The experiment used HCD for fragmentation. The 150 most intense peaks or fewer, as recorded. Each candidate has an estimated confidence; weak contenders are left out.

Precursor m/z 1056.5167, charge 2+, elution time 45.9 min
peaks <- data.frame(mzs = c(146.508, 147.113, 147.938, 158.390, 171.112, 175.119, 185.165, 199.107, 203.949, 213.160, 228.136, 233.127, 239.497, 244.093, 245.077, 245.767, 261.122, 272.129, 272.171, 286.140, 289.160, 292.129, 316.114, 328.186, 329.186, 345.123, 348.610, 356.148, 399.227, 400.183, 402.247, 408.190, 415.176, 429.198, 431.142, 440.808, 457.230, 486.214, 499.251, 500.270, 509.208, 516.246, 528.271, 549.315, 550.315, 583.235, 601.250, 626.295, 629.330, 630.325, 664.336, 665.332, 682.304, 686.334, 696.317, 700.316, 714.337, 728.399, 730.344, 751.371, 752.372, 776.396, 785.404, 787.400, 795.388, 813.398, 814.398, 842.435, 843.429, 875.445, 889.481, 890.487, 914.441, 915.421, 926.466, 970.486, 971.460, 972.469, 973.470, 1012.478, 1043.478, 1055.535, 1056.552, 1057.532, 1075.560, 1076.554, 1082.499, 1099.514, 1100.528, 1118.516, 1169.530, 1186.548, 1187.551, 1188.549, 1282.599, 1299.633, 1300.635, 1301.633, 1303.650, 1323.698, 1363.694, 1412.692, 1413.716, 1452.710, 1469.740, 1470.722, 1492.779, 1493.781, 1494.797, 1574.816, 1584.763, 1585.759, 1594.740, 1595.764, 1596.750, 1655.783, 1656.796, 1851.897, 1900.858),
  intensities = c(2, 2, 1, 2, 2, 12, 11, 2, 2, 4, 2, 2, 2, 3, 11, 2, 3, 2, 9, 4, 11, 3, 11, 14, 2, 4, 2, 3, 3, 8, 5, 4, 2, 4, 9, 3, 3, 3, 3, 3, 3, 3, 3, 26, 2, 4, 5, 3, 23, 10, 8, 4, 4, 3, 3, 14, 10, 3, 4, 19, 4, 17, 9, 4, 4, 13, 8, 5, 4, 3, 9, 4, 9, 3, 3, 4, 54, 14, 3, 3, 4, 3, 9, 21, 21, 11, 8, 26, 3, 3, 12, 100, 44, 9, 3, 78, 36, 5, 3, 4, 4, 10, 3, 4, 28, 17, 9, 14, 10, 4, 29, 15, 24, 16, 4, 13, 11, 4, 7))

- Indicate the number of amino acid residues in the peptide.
  It contains 19 residues.

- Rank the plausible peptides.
  VLDEADGLLSQGYSDFINR 99%

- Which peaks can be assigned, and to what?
  int. GL (171.112); y1 (175.119); a2 (185.165); b2 (213.160); int. IN (228.136); int. ADG (244.093); int. DE (245.077); int. DGL (286.140); y2 (289.160); int. DEA (316.114); b3 (328.186); b3 isotope (329.186); int. DGLL (399.227); y3 (402.247); int. LDEA (429.198); int. DEAD (431.142); b4 (457.230); a5 (500.270); b5 (528.271); y4 (549.315); y4 isotope (550.315); y5 (664.336); b7-H2O (682.304); b7 (700.316); y6 (751.371); y6 isotope (752.372); a8 (785.404); b8-H2O (795.388); b8 (813.398); b8 isotope (814.398); y7 (914.441); y8 (971.460); y8 isotope (972.469); y8 2nd isotope (973.470); y9-NH3 (1082.499); y9 (1099.514); y10-NH3 (1169.530); y10 (1186.548); y10 isotope (1187.551); y10 2nd isotope (1188.549); y11-NH3 (1282.599); y11 (1299.633); y11 isotope (1300.635); y11 2nd isotope (1301.633); y13-NH3 (1452.710); y13 (1469.740); y14 (1584.763); y14 isotope (1585.759); y15 (1655.783); y15 isotope (1656.796)

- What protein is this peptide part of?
  ATP-dependent RNA helicase DDX1 (DDX1, Q92499), residues 368 to 386.

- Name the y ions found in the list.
  y1, y2, y3, y4, y5, y6, y7, y8, y9, y10, y11, y13, y14 and y15.

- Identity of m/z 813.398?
  That peak, m/z 813.398, is b8: the first 8 residues (VLDEADGL), charge 1+.

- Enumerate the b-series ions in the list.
  b2, b3, b4, b5, b7 and b8.